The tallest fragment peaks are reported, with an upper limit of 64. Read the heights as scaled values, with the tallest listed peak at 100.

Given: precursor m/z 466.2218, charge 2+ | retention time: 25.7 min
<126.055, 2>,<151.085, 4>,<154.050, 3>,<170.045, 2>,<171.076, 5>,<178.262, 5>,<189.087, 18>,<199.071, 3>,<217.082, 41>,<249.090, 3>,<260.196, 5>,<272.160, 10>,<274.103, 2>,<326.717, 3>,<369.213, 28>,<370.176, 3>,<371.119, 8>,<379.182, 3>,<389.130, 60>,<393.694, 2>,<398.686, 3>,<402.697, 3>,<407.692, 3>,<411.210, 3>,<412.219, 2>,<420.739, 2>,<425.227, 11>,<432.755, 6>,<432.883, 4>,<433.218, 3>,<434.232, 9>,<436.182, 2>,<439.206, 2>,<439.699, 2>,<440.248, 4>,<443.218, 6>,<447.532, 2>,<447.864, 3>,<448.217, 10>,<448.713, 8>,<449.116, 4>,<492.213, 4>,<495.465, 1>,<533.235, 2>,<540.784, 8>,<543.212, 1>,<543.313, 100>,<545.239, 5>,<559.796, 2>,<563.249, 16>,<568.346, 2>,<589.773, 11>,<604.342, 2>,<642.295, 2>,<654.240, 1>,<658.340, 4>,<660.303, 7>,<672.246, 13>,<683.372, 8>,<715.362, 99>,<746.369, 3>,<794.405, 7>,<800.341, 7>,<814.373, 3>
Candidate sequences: {"SEGDPGEKL": "99%"}
Precursor error: -0.4 ppm
Share of listed intensity explained: 61%
Backbone bonds with an ion: 5 of 8
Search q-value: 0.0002
Protein match: Nucleus accumbens-associated protein 2 (NACC2, Q96BF6)
Location: 338-346
Precursor neutral mass: 930.429 Da
Order not fixed by the main ion series: S1-E2, P5-E7
Peak assignments: 189.09 is a2, 199.07 is b2-H2O, 217.08 is b2, 260.20 is y2, 272.16 is y5^2, 274.10 is b3, 371.12 is b4-H2O, 389.13 is b4, 412.22 is int PGEK, 543.31 is y5, 654.24 is b7-H2O, 658.34 is y6, 672.25 is b7, 715.36 is y7, 800.34 is b8
Further peaks fit a co-eluting peptide: M[Oxidation]TDKAPPGV, charge 2, m/z 466.23; its peaks: 249.09 is b2, 369.21 is y4, 440.25 is y5, 492.21 is b4, 563.25 is b5, 568.35 is y6, 660.30 is b6, 683.37 is y7, 814.37 is b8

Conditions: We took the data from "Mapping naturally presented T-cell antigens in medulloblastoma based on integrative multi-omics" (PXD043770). Source species: Homo sapiens. Sample conditions: material: brain tumor tissue; clinical group: medulloblastoma; extract: HLA class I immunoprecipitation (W6/32). The peptides under study were measured in the absence of a protease digestion step. Mass spectrometer Orbitrap Fusion Lumos, fragmentation CID.